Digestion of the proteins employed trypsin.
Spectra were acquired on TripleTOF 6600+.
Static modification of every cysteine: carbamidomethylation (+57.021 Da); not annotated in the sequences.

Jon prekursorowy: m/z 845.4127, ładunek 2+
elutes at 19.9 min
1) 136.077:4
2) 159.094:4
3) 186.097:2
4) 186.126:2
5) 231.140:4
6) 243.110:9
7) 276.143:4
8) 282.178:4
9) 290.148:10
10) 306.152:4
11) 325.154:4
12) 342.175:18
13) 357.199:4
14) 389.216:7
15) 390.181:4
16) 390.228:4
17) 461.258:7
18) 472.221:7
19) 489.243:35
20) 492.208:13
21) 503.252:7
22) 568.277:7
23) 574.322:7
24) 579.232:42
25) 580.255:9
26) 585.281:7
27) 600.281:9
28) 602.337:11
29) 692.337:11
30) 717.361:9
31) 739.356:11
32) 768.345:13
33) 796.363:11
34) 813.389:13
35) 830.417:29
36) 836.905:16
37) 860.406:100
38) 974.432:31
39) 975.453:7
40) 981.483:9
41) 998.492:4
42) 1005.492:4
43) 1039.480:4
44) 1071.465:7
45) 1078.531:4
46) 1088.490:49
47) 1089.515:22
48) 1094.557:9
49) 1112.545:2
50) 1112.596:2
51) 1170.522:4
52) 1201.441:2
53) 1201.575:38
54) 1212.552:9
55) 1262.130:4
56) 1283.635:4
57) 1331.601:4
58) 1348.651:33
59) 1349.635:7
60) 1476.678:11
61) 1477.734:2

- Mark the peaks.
  186.126: a2
282.178: int(PAL)
290.148: y2
325.154: b3-NH3
342.175: b3
389.216: int(QFL)
472.221: b4-NH3
489.243: b4
492.208: y4
579.232: y5
602.337: b5
813.389: b7-NH3
830.417: b7
836.905: precursor-NH3²⁺
860.406: y8
974.432: y9
981.483: b9-NH3
998.492: b9
1071.465: y10-NH3
1088.490: y10
1094.557: b10-NH3
1201.575: y11
1331.601: y12-NH3
1348.651: y12
1476.678: y13

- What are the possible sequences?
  {"VNQFLNNPALSSDDR": "99%"}

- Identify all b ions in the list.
  b3, b4, b5, b7 and b9.